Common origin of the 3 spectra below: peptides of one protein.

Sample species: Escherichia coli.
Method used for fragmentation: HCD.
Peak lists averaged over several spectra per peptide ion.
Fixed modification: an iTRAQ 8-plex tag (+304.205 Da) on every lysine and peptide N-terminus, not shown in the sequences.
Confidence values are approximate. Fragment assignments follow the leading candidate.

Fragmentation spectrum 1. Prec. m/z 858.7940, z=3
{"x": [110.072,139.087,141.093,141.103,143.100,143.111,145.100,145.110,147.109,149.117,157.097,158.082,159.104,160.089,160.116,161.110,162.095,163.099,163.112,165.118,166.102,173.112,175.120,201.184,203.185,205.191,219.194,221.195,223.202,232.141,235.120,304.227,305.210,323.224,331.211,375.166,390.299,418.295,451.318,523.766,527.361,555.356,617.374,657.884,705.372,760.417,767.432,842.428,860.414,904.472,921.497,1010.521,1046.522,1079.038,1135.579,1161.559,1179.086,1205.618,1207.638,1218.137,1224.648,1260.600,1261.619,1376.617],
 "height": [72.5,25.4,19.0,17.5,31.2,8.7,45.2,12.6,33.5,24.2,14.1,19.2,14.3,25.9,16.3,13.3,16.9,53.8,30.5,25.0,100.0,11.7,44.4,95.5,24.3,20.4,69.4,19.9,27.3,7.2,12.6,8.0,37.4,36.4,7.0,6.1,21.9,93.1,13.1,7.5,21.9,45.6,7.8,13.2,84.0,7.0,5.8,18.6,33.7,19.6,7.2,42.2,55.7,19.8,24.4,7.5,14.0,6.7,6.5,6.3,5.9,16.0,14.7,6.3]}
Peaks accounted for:
175.12  y1 +R
232.14  y2 +G
331.21  y3 +V
166.10  y3 2+
705.37  y6 +PYN
842.43  y7 +H
1046.52  y9 +GF
523.77  y9 2+
1161.56  y10 +D
1260.60  y11 +V
904.47  y13 2+ +KD
1010.52  y15 2+ +PD
1079.04  y16 2+ +H
418.30  b1 +I
555.36  b2 +H
767.43  b4 +PD
657.88  b6 2+ +KD
390.30  a1
527.36  a2
157.10  internal VG
235.12  internal HP
375.17  internal PYN
760.42  internal PDKD
110.07  H immonium
305.21  cleaved tag
1261.62  y11 13C
Rank 1: IHPDKDVDGFHPYNVGR
How sure: 0.99

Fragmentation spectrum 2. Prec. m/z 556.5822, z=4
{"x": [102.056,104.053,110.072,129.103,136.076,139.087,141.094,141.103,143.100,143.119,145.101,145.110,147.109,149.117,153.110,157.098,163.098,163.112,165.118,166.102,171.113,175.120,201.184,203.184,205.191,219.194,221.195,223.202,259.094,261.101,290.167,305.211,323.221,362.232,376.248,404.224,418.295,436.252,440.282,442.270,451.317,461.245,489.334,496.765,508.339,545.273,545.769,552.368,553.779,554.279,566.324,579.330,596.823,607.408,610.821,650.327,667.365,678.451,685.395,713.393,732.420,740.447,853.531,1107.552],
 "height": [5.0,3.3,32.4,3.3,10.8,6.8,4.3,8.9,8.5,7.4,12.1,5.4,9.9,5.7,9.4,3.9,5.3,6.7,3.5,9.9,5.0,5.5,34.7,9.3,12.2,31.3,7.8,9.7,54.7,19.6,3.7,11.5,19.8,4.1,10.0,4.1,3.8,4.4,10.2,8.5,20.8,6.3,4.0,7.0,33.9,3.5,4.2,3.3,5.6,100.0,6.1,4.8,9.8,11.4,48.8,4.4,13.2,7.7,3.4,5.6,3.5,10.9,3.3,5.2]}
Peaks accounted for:
451.32  y1 +K
508.34  y2 +G
607.41  y3 +V
678.45  y4 +A
442.27  b1 +H
579.33  b2 +H
290.17  b2 2+
404.22  b4 2+ +VE
461.25  b5 2+ +N
496.77  b6 2+ +A
1107.55  b7 +D
554.28  b7 2+
610.82  b8 2+ +L
667.37  b9 2+ +L
545.27  b7-H2O 2+
545.77  b7-NH3 2+
129.10  internal VG-CO
143.12  internal VA-CO
157.10  internal VG
171.11  internal VA
102.06  E immonium
110.07  H immonium
305.21  cleaved tag
Rank 1: HHVENADLLIVAVGK
How sure: 0.99

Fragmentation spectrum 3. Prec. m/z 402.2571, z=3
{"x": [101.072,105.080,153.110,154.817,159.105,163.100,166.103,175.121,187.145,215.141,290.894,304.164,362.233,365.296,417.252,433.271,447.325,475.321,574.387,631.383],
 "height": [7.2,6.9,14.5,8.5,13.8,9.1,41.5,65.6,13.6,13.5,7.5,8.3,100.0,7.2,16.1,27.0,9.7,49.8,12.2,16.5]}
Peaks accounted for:
175.12  y1 +R
304.16  y2 +E
417.25  y3 +L
631.38  y5 +TL
362.23  b1 +G
475.32  b2 +I
574.39  b3 +V
447.33  a2
187.15  internal TL-CO
215.14  internal TL
Rank 1: GIVTLLER
How sure: 0.99

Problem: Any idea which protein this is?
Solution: Bifunctional protein FolD (folD, P24186).

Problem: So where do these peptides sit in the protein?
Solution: IHPDKDVDGFHPYNVGR (114-130), GIVTLLER (145-152), HHVENADLLIVAVGK (198-212).

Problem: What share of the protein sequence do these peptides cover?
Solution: Coverage 14% (40/288 residues).